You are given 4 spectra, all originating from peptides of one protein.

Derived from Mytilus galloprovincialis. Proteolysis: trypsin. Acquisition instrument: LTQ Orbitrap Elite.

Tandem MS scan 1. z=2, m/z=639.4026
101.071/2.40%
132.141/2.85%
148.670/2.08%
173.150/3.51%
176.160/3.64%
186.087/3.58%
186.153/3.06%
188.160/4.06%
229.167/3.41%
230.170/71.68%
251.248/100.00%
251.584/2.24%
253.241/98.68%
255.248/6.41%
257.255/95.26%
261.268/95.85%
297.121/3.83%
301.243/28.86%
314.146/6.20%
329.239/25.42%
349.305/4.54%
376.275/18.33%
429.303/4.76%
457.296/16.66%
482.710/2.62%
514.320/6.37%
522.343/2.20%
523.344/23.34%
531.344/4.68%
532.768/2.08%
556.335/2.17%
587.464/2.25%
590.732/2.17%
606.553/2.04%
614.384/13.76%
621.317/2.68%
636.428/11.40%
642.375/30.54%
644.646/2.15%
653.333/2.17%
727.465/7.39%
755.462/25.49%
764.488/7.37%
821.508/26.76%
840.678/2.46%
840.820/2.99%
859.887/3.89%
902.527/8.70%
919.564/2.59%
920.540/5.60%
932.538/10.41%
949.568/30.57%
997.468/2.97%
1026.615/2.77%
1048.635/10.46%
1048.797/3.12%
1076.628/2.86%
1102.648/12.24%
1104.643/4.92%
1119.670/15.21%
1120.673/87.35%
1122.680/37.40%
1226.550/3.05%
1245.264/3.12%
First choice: [TMT6plex]-VQGQLFK[TMT6plex]
Confidence: 0.99
Peak labels: 230.170 is tag ion | 949.568 is y6 | 642.375 is b4 | 301.243 is a1 | 821.508 is y5 | 755.462 is b5 | 329.239 is b1 | 523.344 is y2 | 376.275 is y1 | 457.296 is b2 | 614.384 is a4 | 636.428 is y3 | 932.538 is y6-NH3 | 902.527 is b6 | 727.465 is a5 | 764.488 is y4 | 514.320 is b3 | 314.146 is int(QGQ) | 429.303 is a2 | 101.071 is Q immonium

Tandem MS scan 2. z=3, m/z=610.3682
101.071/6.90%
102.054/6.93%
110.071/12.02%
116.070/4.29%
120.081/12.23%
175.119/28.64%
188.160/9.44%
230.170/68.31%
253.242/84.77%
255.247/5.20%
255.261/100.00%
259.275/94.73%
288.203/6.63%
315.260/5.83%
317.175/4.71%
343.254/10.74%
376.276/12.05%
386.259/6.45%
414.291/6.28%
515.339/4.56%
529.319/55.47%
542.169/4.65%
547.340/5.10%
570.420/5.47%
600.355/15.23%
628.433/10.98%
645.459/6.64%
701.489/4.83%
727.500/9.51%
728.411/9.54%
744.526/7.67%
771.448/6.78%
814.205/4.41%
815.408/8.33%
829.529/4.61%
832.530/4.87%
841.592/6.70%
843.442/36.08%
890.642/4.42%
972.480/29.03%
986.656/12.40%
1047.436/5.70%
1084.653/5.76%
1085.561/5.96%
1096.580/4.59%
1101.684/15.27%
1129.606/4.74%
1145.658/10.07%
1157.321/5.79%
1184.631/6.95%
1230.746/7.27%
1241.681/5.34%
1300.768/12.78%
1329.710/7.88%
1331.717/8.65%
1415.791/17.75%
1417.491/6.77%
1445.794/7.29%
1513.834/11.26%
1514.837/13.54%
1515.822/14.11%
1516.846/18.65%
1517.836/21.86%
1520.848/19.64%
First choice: [TMT6plex]-LADAQDEIVK[TMT6plex]LR
Confidence: 0.99
Peak labels: 230.170 is tag ion | 529.319 is b3 | 843.442 is b6 | 972.480 is b7 | 175.119 is y1 | 1415.791 is y10 | 1101.684 is y7 | 600.355 is b4 | 1300.768 is y9 | 986.656 is y6 | 628.433 is y3-NH3 | 343.254 is b1 | 728.411 is b5 | 727.500 is y4-NH3 | 744.526 is y4 | 1184.631 is b9 | 102.054 is E immonium | 101.071 is Q immonium | 771.448 is b10^2 | 645.459 is y3 | 288.203 is y2 | 414.291 is b2 | 1085.561 is b8 | 315.260 is a1 | 1084.653 is y7-NH3 | 570.420 is int(IVK[TMT6plex])

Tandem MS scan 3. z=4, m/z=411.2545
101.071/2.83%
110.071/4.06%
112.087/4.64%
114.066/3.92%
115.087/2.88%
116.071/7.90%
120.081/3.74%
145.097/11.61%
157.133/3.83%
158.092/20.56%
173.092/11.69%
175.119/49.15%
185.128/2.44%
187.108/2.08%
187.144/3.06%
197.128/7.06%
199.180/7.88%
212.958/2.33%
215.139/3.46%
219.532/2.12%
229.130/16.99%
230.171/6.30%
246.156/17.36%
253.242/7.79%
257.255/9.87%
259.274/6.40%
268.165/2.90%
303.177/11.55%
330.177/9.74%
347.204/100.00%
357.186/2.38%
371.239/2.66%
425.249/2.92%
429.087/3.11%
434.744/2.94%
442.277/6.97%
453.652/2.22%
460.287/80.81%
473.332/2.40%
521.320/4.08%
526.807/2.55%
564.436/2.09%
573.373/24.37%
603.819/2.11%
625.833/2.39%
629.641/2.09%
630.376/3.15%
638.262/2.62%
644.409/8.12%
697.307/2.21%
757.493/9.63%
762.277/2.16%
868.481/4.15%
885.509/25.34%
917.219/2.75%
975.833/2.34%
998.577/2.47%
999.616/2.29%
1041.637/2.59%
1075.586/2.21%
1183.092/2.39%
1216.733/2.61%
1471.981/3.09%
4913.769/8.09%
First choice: [TMT6plex]-RLRDDIALLTAR
Confidence: 0.99
Peak labels: 347.204 is y3 | 460.287 is y4 | 175.119 is y1 | 885.509 is b5 | 573.373 is y5 | 158.092 is y1-NH3 | 246.156 is y2 | 229.130 is y2-NH3 | 173.092 is int(TA) | 145.097 is int(TA-CO) | 330.177 is y3-NH3 | 757.493 is y7 | 644.409 is y6 | 197.128 is int(LT-H2O) | 442.277 is y4-H2O | 230.171 is tag ion | 112.087 is R-NH3 immonium | 868.481 is b5-NH3 | 157.133 is int(IA-CO) | 215.139 is int(LT) | 187.144 is int(LT-CO) | 434.744 is b5-NH3^2 | 526.807 is b7-NH3^2 | 185.128 is int(IA)

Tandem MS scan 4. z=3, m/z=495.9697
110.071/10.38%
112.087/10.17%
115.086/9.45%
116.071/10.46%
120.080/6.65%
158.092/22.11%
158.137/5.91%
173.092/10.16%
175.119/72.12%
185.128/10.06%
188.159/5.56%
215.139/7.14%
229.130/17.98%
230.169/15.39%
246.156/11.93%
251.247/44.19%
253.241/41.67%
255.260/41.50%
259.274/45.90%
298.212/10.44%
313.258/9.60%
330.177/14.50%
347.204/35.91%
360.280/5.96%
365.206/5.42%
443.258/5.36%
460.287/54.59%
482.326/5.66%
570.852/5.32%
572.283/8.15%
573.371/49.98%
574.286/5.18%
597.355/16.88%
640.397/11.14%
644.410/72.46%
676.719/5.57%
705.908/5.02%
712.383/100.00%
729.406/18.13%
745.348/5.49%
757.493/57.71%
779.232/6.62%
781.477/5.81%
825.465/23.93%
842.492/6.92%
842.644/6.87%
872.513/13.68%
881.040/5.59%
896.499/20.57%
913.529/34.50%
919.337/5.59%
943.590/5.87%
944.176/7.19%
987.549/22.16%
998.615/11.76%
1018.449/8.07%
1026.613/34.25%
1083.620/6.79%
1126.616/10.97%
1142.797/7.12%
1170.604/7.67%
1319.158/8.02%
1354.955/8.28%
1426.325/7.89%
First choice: [TMT6plex]-LRDDIALLTAR
Confidence: 0.99
Peak labels: 712.383 is b4-NH3 | 644.410 is y6 | 175.119 is y1 | 757.493 is y7 | 460.287 is y4 | 573.371 is y5 | 347.204 is y3 | 913.529 is b6 | 1026.613 is b7 | 825.465 is b5-NH3 | 987.549 is y9 | 158.092 is y1-NH3 | 896.499 is b6-NH3 | 729.406 is b4 | 229.130 is y2-NH3 | 597.355 is b3-NH3 | 230.169 is tag ion | 330.177 is y3-NH3 | 872.513 is y8 | 246.156 is y2 | 998.615 is a7 | 1126.616 is y10-NH3 | 298.212 is int(IAL) | 112.087 is R-NH3 immonium | 173.092 is int(TA) | 185.128 is int(IA) | 215.139 is int(LT) | 842.492 is b5 | 482.326 is b2-NH3 | 365.206 is b4^2 | 443.258 is y4-NH3

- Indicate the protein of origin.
  Mitochondria-eating protein (MGAL_10B062351, A0A8B6E895).

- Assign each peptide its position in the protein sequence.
  VQGQLFK (50-56), RLRDDIALLTAR (202-213), LRDDIALLTAR (203-213), LADAQDEIVKLR (244-255).

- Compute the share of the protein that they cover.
  Of 810 residues, they cover 31 (4%).